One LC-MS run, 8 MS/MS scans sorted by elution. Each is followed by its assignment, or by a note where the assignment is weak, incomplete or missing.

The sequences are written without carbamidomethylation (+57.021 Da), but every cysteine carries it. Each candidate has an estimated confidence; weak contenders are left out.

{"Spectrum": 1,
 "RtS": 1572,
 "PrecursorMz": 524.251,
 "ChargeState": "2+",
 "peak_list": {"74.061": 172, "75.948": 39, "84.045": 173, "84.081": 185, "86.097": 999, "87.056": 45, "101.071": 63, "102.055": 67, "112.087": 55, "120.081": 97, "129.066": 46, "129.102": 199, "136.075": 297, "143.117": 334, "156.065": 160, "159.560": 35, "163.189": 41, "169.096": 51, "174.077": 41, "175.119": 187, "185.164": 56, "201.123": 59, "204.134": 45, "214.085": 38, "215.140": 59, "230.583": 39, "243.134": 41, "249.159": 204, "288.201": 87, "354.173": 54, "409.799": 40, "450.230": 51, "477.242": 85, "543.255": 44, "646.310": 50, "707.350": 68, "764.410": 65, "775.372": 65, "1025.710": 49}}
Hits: unidentified

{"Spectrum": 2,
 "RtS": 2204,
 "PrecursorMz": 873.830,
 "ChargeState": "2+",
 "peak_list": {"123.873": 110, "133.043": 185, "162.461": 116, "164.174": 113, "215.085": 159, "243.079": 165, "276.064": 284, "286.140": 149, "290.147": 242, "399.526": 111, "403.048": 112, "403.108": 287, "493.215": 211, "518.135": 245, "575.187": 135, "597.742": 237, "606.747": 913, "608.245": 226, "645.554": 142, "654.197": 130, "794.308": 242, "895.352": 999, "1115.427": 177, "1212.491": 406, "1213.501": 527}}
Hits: {"CVCDPGYTGEDCGTR": "90%"}
Formula: C67H103N21O28S3
Protein match: Tenascin-X (TNXB, P22105)
Position in protein: 326-340
Taxon: Homo sapiens
Order not shown by the fragments: C1-D4, G6-Y7, G9-E10, C12-R15
Peaks accounted for: 133.043 -> a1 | 276.064 -> int. CD | 493.215 -> y4 | 597.742 -> y11-H2O(2+) | 606.747 -> y11(2+) | 608.245 -> y5 | 794.308 -> y7 | 895.352 -> y8 | 1115.427 -> y10 | 1212.491 -> y11 | 1213.501 -> y11 iso1

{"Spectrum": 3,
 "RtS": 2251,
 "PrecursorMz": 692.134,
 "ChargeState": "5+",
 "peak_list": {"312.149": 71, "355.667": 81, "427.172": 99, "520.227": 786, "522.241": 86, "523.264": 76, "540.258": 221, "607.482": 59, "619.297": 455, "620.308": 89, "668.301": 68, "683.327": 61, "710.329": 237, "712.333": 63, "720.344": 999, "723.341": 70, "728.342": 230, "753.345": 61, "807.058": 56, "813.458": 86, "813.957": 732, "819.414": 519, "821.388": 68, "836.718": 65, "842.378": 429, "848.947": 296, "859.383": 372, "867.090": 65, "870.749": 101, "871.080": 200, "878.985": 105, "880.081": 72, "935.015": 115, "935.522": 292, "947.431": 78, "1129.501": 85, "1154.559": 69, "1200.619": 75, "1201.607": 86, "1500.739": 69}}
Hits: {"HGMTLTSMYQNSNIQIHHYPNGIVTVNCAR": "90%"}
Formula: C147H230N46O45S3
Protein match: Transforming growth factor-beta-induced protein ig-h3 (TGFBI, Q15582)
Position in protein: 187-216
Taxon: Homo sapiens
Order not shown by the fragments: H1-T4, T6-S7, Y9-H17, H18-Y19, P20-G22, N27-R30
Peaks accounted for: 312.149 -> b6-H2O(2+) | 355.667 -> b7-H2O(2+) | 427.172 -> b4 | 520.227 -> y4 | 522.241 -> b5-H2O | 540.258 -> b5 | 619.297 -> y5 | 710.329 -> b7-H2O | 720.344 -> y6 | 728.342 -> b7 | 819.414 -> y7 | 842.378 -> b22(3+) | 859.383 -> b8 | 880.081 -> b23(3+) | 1200.619 -> y11 | 1500.739 -> y13

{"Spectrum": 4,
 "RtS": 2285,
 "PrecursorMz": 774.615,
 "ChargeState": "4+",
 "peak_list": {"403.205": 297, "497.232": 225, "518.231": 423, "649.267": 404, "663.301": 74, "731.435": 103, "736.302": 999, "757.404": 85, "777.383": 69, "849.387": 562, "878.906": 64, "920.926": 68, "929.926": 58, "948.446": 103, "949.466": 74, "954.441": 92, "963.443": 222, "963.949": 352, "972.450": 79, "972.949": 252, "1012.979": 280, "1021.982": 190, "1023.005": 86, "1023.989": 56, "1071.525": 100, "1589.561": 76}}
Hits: {"CLYEGETAQIQSHISDTSIILSMDNNR": "60%"}
Peaks accounted for: 403.205 -> y3 | 518.231 -> y4 | 649.267 -> y5 | 736.302 -> y6 | 849.387 -> y7

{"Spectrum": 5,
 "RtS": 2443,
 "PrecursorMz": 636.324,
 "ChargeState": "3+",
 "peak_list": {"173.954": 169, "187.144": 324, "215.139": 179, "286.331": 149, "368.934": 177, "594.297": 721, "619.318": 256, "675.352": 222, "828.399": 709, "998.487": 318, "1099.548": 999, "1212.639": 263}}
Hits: {"ITDVEHITGLSFYQQR": "90%"}
Formula: C85H131N23O27
Protein match: Ectonucleotide pyrophosphatase/phosphodiesterase family member 1 (ENPP1, P22413)
Position in protein: 889-904
Taxon: Homo sapiens
Order not shown by the fragments: I1-T2, D3-E5, G9-L10, S11-F12, Y13-R16
Peaks accounted for: 187.144 -> a2 | 215.139 -> b2 | 594.297 -> y4 | 675.352 -> y11(2+) | 828.399 -> y6 | 998.487 -> y8 | 1099.548 -> y9 | 1212.639 -> y10

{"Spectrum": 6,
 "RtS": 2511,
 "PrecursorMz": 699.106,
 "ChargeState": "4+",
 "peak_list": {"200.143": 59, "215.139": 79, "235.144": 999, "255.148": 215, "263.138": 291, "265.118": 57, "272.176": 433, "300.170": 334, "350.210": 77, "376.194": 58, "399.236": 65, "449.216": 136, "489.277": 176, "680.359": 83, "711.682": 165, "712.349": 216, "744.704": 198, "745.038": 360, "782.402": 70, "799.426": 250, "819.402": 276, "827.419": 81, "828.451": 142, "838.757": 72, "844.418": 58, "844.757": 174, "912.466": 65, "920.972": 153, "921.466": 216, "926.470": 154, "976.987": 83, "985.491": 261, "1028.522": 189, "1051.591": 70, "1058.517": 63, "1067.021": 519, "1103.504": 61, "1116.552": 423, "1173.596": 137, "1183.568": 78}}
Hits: {"YVWLVYEQDRPLKCDEPILSNR": "99%"}
Formula: C126H193N33O37S
Protein match: Phosphatidylethanolamine-binding protein 1 (PEBP1, P30086)
Position in protein: 120-141
Taxon: Homo sapiens
Order not shown by the fragments: Y1-V2, Q8-D9, R10-K13, C14-D15, P17-I18, S20-R22
Peaks accounted for: 235.144 -> a2 | 263.138 -> b2 | 272.176 -> int. WL-CO | 300.170 -> int. WL | 350.210 -> y6(2+) | 376.194 -> y3 | 399.236 -> int. VWL | 449.216 -> b3 | 489.277 -> y4 | 711.682 -> y17(3+) | 744.704 -> y18(3+) | 745.038 -> y18(3+) iso1 | 782.402 -> y19(3+) | 799.426 -> y13(2+) | 828.451 -> y7 | 844.418 -> y20(3+) | 912.466 -> y15-NH3(2+) | 920.972 -> y15(2+) | 976.987 -> y16-NH3(2+) | 985.491 -> y16(2+) | 1058.517 -> y17-NH3(2+) | 1067.021 -> y17(2+) | 1103.504 -> y9 | 1116.552 -> y18(2+)

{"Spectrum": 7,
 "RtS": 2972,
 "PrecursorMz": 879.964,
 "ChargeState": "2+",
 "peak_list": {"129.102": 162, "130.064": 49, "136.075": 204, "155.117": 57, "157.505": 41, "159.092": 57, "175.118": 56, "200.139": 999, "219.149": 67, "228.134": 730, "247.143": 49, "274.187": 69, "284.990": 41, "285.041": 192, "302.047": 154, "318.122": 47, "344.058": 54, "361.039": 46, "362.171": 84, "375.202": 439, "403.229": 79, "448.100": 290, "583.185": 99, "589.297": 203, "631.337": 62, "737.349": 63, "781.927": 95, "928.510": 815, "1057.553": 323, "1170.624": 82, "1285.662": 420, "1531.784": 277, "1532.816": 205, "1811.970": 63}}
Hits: no peptide assigned

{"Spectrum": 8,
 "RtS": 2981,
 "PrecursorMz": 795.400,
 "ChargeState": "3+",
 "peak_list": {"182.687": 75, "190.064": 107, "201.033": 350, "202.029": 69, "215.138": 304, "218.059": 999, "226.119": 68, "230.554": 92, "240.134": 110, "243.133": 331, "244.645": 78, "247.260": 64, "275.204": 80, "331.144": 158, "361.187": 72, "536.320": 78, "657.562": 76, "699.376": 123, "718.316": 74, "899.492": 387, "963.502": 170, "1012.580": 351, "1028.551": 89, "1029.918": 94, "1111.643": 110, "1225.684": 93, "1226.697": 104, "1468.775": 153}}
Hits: {"GCIELDDLNENVLSLYNFKK": "99%"}
Formula: C105H166N26O35S
Protein match: Laminin subunit alpha-3 (LAMA3, Q16787)
Position in protein: 2560-2579
Taxon: Homo sapiens
Order not shown by the fragments: G1-C2, E4-L8, N9-E10, S14-L15, N17-F18
Peaks accounted for: 190.064 -> a2 | 215.138 -> int. IE-CO | 218.059 -> b2 | 243.133 -> int. IE | 275.204 -> y2 | 331.144 -> b3 | 536.320 -> y4 | 699.376 -> y5 | 899.492 -> y7 | 1012.580 -> y8 | 1111.643 -> y9 | 1225.684 -> y10 | 1226.697 -> y10 iso1 | 1468.775 -> y12

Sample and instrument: Sample origin: Homo sapiens. The study develops an extracellular matrix–mimetic hydrogel (Amniogel) from human amniotic membrane to co-encapsulate pancreatic islets with blood outgrowth endothelial cells, forming prevascularized endocrine constructs for beta cell replacement in type 1 diabetes. Proteomics was used to characterise the protein composition of the amniotic membrane-derived material. RIPA homogenate; thiourea/urea lysis, acetone precipitation, DTE reduction, iodoacetamide alkylation, trypsin digestion, C18 desalting; label-free nanoLC-ESI-MS/MS on Q Exactive Plus/HF, 90 min C18 gradient, DDA top 15 HCD. Proteins were digested with trypsin.